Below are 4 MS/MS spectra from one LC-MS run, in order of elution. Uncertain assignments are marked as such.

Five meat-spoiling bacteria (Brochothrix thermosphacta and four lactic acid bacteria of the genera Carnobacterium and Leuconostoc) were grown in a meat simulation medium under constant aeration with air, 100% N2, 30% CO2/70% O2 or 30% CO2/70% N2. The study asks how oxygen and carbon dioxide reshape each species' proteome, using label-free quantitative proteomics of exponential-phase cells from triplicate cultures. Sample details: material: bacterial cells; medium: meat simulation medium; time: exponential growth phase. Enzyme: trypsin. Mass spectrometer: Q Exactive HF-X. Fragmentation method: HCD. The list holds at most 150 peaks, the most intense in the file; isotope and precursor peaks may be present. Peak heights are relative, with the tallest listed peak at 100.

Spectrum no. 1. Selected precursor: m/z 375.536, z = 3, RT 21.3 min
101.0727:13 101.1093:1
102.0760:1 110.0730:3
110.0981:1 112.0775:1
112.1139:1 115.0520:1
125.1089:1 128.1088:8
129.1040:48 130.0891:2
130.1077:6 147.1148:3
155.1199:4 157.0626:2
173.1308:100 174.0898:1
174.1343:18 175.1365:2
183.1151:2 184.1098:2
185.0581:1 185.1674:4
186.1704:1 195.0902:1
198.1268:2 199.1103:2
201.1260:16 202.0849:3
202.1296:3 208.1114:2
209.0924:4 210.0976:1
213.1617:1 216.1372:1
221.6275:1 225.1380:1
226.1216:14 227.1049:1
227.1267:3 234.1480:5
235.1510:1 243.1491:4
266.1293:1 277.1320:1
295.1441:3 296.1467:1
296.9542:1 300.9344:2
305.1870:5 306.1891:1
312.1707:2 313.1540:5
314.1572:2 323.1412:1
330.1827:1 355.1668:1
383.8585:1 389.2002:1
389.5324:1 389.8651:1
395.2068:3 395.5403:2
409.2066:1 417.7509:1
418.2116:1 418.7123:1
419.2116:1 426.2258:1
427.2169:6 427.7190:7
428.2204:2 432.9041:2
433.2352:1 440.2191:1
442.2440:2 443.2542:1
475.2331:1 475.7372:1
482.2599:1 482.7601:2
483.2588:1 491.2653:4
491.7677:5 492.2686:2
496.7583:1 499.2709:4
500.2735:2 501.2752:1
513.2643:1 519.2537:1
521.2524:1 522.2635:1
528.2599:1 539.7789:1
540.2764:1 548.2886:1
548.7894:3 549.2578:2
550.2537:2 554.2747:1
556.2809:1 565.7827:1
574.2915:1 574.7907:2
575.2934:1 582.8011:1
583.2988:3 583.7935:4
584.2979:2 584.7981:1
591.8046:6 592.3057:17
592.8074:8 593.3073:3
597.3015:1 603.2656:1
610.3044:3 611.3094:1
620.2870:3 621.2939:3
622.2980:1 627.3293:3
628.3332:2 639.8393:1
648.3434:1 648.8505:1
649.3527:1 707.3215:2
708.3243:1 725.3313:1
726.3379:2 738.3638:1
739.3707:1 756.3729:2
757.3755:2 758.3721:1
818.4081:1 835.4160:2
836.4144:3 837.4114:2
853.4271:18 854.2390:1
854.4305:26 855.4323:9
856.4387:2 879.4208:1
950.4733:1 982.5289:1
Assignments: -
Plausible peptides: unidentified
Neutral mass: 1123.586 Da

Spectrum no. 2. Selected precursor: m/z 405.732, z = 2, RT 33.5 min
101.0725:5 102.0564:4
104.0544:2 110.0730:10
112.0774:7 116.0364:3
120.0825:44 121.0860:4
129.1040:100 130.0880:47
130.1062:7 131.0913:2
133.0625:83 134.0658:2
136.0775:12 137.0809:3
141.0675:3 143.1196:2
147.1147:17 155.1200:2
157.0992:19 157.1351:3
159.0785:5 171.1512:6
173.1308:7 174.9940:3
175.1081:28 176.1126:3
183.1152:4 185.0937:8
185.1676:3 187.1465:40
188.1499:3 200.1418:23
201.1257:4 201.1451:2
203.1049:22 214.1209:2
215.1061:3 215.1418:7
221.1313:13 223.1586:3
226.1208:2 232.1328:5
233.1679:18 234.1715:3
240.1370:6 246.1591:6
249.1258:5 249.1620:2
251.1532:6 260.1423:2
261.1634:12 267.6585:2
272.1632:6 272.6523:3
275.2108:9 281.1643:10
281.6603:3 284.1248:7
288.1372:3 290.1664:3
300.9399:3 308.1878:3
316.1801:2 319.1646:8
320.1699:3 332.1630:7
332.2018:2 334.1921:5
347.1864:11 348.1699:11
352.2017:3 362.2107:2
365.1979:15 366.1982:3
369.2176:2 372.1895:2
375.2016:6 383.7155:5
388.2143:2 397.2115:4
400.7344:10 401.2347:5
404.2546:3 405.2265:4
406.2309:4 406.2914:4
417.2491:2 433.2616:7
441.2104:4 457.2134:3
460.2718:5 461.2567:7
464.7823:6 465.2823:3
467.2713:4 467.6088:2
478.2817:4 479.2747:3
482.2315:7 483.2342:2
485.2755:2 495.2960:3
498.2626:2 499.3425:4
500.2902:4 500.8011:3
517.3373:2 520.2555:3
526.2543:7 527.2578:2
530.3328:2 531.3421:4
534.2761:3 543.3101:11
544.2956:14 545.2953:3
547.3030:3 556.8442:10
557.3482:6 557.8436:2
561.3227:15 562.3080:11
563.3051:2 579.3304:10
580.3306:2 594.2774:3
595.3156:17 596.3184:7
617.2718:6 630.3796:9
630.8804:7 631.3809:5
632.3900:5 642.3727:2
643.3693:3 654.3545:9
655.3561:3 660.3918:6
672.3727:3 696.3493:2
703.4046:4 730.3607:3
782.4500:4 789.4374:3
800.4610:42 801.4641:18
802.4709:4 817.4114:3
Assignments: -
Plausible peptides: unknown
Neutral mass: 809.449 Da

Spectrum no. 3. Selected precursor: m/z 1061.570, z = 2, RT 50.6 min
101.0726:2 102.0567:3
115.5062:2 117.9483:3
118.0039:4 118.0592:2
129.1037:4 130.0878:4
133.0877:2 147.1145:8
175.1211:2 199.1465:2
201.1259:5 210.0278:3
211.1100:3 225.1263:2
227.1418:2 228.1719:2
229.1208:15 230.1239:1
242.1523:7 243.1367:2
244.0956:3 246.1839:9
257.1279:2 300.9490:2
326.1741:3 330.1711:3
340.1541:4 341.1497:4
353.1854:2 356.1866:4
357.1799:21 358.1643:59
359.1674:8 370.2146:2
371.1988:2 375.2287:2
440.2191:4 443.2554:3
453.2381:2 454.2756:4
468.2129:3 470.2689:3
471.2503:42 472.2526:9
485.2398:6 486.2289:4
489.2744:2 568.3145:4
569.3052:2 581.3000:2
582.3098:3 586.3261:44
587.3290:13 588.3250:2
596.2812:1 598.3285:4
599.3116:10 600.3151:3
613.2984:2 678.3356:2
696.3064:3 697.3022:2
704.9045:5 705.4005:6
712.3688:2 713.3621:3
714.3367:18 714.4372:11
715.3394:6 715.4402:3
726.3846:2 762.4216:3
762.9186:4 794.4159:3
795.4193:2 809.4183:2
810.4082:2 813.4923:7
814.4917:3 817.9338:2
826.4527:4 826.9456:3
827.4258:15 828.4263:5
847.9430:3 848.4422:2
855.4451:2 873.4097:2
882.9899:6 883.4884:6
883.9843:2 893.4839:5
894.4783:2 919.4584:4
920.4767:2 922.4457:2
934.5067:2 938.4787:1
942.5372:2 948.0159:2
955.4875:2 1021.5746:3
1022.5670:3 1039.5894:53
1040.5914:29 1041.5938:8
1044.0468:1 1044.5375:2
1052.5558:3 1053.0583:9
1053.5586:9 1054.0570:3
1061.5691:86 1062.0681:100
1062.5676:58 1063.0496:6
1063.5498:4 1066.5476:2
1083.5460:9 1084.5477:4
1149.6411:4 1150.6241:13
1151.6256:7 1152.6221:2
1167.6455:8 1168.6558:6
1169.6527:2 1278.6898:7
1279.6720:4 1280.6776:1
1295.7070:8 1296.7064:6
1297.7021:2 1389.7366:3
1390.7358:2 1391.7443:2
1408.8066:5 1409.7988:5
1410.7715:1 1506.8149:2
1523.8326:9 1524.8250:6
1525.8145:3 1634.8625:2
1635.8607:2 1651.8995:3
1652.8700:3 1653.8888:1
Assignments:
- imm Q, 101.0726
- imm E, 102.0567
- y1-H2O, 129.1037
- y1-NH3, 130.0878
- y1, 147.1145
- a2, 201.1259
- b2-H2O, 211.1100
- y2-H2O, 228.1719
- b2, 229.1208
- b2 M+1, 230.1239
- y2, 246.1839
- a3, 330.1711
- b3-H2O, 340.1541
- IEN internal, 357.1799
- b3, 358.1643
- b3 M+1, 359.1674
- a4, 443.2554
- b4-H2O, 453.2381
- LIEN internal, 470.2689
- b4, 471.2503
- b4 M+1, 472.2526
- IENQ internal, 485.2398
- b7-H2O, 809.4183
- y13-NH3++, 817.9338
- y13++, 826.4527
- b7, 827.4258
- b7 M+1, 828.4263
- y14++, 882.9899
- y14++ M+1, 883.4884
- y14++ M+2, 883.9843
- b8, 955.4875
- prec-NH3++, 1053.0583
- prec-NH3++ M+1, 1053.5586
- prec-NH3++ M+2, 1054.0570
- prec++, 1061.5691
- prec++ M+1, 1062.0681
- prec++ M+2, 1062.5676
- y10-NH3, 1278.6898
- y13-NH3, 1634.8625
- y13-NH3 M+1, 1635.8607
- y13, 1651.8995
Plausible peptides:
1) DIELIENQEM(ox)TIRFKVK: 0.85
Share of listed intensity explained: 51%
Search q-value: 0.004
Protein match: Isopeptide-forming domain-containing fimbrial protein (MX635_12380, A0AAW8RHR4)
Protein positions: 1843-1859
Neutral mass: 2121.125 Da

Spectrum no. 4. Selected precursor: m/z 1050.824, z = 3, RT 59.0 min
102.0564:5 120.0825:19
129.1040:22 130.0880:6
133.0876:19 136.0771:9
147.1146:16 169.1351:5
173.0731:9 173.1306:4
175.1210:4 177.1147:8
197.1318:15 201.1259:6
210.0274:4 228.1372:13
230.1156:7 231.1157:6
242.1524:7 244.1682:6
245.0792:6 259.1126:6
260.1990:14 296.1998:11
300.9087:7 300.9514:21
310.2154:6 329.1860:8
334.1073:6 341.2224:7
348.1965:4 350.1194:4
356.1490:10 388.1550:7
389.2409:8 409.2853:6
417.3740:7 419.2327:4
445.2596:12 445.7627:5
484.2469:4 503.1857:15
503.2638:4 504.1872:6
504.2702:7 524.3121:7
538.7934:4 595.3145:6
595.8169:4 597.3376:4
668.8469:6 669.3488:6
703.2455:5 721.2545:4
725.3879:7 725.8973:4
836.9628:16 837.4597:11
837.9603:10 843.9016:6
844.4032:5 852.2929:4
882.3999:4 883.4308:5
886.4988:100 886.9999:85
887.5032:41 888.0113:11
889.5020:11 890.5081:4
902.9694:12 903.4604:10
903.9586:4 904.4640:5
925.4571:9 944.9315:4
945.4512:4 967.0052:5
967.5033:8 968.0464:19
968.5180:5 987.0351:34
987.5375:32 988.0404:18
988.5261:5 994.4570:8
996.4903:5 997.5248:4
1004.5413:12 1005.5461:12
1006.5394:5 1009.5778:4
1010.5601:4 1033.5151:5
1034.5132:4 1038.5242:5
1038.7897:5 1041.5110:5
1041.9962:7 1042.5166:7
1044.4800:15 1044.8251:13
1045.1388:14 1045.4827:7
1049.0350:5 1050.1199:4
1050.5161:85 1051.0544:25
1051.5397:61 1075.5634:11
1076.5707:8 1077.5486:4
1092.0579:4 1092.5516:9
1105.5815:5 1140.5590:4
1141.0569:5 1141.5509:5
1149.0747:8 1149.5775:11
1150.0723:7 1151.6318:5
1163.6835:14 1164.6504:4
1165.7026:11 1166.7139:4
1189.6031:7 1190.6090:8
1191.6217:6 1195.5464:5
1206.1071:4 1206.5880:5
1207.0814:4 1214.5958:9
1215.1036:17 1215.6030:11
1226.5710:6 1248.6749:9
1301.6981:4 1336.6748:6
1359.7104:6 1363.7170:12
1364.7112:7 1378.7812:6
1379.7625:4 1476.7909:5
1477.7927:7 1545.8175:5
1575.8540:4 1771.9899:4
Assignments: -
Plausible peptides: no reliable match
Neutral mass: 3149.450 Da